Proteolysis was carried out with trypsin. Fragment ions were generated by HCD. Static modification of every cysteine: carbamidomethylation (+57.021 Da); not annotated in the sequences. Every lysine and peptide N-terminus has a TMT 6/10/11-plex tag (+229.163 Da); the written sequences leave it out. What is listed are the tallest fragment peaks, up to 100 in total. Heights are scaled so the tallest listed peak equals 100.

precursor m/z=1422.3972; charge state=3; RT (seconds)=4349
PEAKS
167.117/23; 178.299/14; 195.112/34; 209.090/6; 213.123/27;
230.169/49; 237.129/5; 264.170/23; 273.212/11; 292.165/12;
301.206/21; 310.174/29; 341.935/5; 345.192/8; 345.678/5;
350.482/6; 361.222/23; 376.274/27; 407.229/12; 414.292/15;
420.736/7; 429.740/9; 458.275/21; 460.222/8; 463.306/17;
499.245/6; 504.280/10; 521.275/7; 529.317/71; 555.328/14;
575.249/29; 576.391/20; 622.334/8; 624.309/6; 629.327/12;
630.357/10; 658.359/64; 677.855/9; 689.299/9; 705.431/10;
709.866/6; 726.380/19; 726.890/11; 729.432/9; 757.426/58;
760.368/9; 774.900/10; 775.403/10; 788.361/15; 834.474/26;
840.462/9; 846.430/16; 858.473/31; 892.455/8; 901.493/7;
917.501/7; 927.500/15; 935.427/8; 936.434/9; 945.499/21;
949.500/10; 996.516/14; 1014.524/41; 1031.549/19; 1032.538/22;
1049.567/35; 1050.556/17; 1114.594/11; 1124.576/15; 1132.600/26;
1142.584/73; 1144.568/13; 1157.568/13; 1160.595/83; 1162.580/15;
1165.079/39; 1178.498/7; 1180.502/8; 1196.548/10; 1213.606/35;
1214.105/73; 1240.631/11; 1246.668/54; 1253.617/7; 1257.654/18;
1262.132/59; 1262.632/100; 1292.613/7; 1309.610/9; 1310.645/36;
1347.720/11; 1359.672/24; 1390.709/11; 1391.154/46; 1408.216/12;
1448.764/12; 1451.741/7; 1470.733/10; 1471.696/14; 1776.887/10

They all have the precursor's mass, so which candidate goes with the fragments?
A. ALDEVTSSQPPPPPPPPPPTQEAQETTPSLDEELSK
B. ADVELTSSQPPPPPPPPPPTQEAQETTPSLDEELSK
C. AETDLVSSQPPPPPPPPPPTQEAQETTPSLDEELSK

A.

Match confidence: confident
Ion assignments:
* 167.117 = int(PP-CO)
* 195.112 = int(PP)
* 230.169 = intact tag
* 273.212 = a1
* 292.165 = int(PPP)
* 301.206 = b1
* 376.274 = y1
* 414.292 = b2
* 463.306 = y2
* 529.317 = b3
* 576.391 = y3
* 658.359 = b4
* 705.431 = y4
* 729.432 = a5
* 757.426 = b5
* 834.474 = y5
* 840.462 = b6-H2O
* 858.473 = b6
* 927.500 = b7-H2O
* 945.499 = b7
* 949.500 = y6
* 1014.524 = b8-H2O
* 1032.538 = b8
* 1132.600 = a9
* 1142.584 = b9-H2O
* 1160.595 = b9
* 1165.079 = y19^2+
* 1213.606 = y20^2+
* 1214.105 = y20^2+ isotope
* 1240.631 = b10-NH3
* 1246.668 = y9
* 1253.617 = y21-NH3^2+
* 1257.654 = b10
* 1262.132 = y21^2+
* 1262.632 = y21^2+ isotope
* 1347.720 = y10
* 1448.764 = y11
* 1451.741 = b12
* 1776.887 = y14